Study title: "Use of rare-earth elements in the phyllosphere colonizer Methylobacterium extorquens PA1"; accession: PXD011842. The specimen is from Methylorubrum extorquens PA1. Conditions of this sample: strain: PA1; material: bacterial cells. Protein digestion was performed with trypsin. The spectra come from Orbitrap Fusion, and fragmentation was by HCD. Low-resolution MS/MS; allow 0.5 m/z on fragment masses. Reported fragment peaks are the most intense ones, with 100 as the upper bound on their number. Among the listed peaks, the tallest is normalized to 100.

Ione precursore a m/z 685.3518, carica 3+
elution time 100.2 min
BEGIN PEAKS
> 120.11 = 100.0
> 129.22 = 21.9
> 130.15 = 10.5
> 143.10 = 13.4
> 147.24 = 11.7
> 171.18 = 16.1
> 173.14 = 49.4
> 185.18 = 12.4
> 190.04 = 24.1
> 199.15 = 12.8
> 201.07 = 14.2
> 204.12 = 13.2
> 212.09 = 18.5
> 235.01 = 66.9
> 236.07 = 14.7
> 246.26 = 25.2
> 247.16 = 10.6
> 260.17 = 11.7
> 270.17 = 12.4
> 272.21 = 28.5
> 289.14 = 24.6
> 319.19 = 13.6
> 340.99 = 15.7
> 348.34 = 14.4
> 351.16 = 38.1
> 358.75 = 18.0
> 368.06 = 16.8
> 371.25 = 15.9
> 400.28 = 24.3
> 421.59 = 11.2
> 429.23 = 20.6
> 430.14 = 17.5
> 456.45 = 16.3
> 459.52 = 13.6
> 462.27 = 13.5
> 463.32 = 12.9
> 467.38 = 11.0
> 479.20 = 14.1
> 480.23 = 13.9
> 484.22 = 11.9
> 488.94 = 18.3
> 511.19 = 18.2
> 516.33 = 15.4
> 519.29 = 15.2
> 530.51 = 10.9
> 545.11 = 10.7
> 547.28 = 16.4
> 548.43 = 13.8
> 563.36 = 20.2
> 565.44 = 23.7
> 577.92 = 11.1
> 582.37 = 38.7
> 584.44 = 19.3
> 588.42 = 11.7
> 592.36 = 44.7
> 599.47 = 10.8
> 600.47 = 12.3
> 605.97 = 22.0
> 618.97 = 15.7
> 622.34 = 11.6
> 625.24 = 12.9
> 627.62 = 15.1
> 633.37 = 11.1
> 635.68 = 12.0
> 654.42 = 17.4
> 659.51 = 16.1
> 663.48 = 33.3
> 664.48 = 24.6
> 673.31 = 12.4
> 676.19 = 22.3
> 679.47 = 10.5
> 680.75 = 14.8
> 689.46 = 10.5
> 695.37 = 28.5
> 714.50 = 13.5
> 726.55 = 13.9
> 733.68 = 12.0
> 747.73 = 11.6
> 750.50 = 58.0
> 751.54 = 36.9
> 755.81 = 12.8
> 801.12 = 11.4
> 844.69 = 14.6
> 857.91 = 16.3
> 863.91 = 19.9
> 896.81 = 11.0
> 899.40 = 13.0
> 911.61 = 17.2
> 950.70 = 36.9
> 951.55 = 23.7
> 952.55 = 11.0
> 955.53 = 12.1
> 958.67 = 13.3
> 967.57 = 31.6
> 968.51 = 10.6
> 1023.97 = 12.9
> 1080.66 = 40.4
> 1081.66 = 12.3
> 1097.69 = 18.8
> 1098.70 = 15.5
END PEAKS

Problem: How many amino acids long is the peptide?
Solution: It contains 18 residues.

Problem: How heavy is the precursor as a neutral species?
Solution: Mass (neutral) 2053.034 Da, computed as (m/z − 1.00728) × 3.

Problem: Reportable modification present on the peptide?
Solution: No reportable modification.

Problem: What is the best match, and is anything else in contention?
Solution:
1. DFPNQQNLFSISAIQFGK (confidence 99%)

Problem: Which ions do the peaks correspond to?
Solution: [(147.24, "y1+ +K"), (204.12, "y2+ +G"), (351.16, "y3+ +F"), (479.20, "y4+ +Q"), (592.36, "y5+ +I"), (663.48, "y6+ +A"), (750.50, "y7+ +S"), (950.70, "y9+ +SI"), (1097.69, "y10+ +F"), (605.97, "y11++ +L"), (896.81, "y16++"), (129.22, "y1-H2O+"), (235.01, "a2+"), (120.11, "imm(F)"), (751.54, "y7+ isotope"), (951.55, "y9+ isotope"), (1098.70, "y10+ isotope")]

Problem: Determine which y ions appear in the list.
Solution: y1, y2, y3, y4, y5, y6, y7, y9, y10, y11 and y16.